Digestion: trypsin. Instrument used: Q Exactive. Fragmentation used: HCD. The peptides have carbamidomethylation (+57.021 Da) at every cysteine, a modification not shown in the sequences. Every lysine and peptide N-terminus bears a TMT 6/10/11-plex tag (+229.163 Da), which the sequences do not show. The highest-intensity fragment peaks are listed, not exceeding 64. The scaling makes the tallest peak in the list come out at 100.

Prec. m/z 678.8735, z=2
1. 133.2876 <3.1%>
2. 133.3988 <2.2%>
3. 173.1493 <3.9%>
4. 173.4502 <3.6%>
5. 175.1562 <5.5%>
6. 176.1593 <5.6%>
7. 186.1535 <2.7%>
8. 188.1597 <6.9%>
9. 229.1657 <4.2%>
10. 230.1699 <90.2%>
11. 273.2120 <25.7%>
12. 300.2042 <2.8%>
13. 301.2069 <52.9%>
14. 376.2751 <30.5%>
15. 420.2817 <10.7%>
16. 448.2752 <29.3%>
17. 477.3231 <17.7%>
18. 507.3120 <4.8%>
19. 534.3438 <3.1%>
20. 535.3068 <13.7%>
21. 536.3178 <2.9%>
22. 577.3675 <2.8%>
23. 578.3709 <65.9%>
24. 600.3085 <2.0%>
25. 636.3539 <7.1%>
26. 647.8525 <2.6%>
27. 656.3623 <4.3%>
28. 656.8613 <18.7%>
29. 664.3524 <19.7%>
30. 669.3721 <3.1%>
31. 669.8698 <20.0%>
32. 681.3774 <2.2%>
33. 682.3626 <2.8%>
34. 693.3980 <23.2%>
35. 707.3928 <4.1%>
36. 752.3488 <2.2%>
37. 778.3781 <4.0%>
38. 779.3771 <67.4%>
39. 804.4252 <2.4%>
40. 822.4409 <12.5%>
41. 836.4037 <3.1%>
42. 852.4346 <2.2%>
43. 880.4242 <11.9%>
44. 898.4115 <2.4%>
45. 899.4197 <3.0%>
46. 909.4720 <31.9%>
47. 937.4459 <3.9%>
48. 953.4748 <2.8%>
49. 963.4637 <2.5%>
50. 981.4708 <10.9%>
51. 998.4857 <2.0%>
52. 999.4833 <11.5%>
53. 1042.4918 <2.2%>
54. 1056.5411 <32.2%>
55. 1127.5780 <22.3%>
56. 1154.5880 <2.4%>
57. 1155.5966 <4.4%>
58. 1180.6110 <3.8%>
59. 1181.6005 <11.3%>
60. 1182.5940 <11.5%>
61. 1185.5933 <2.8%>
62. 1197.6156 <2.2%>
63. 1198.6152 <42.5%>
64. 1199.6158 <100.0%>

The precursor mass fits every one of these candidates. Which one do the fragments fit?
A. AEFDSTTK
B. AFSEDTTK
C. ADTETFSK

Candidate B.

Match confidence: 99%
Annotated peaks: 230.1699 -> cleaved tag, 273.2120 -> a1, 301.2069 -> b1, 376.2751 -> y1, 420.2817 -> a2, 448.2752 -> b2, 477.3231 -> y2, 507.3120 -> a3, 535.3068 -> b3, 578.3709 -> y3, 636.3539 -> a4, 664.3524 -> b4, 669.8698 -> precursor-H2O++, 693.3980 -> y4, 779.3771 -> b5, 804.4252 -> y5-H2O, 822.4409 -> y5, 852.4346 -> a6, 880.4242 -> b6, 909.4720 -> y6, 953.4748 -> a7, 963.4637 -> b7-H2O, 981.4708 -> b7, 1056.5411 -> y7